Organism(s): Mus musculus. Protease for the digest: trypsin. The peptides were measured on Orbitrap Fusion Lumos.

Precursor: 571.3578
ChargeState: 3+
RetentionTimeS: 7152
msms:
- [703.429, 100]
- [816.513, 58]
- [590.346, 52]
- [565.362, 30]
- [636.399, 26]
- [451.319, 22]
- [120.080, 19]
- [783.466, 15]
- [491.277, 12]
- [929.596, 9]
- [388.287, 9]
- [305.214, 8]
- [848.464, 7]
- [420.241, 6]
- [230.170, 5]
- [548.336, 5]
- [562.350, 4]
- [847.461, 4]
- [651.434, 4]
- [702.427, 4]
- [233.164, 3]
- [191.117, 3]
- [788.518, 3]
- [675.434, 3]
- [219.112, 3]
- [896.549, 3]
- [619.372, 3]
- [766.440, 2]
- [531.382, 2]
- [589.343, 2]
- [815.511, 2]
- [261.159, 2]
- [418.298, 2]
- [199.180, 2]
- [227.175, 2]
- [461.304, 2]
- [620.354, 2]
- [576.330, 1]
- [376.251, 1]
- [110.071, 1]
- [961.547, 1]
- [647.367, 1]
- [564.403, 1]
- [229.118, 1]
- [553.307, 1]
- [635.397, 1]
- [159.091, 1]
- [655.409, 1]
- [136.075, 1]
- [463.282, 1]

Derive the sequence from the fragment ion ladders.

A precursor at m/z 571.3578 with charge 3+ means a neutral mass of 1711.052 Da.

Reading the y ions from the C-terminus, with water plus a proton (19.018) as the start:
y1 451.319: +432.301 = K(+304.21)
y2 565.362: +114.043 = N
y3 636.399: +71.037 = A
y4 783.466: +147.067 = F
y5 896.549: +113.083 = L/I
Going from the last y ion to the whole peptide (MH+): 815.51 = a gap, left open

b fragments, read from the N-terminus, starting with one proton (1.007):
b1 420.241: +419.234 = D with the terminal +304.21
b2 491.277: +71.036 = A
b3 590.346: +99.069 = V
b4 703.429: +113.083 = L/I
b5 816.513: +113.084 = L/I
b6 929.596: +113.083 = L/I

Match = [+304.2071]-DAVLLLFANK[+304.2071], mass (calc.) = 1711.053 Da. The mass differences alone cannot distinguish L from I.

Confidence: 0.99
Identified fragments:
120.080	imm(F)
191.117	int. FA-CO
199.180	int. LL-CO
219.112	int. FA
227.175	int. LL
233.164	int. LF-CO
261.159	int. LF
305.214	tag ion
420.241	b1
451.319	y1
463.282	a2
491.277	b2
548.336	y2-NH3
562.350	a3
565.362	y2
590.346	b3
619.372	y3-NH3
636.399	y3
675.434	a4
703.429	b4
766.440	y4-NH3
783.466	y4
788.518	a5
816.513	b5
896.549	y5
929.596	b6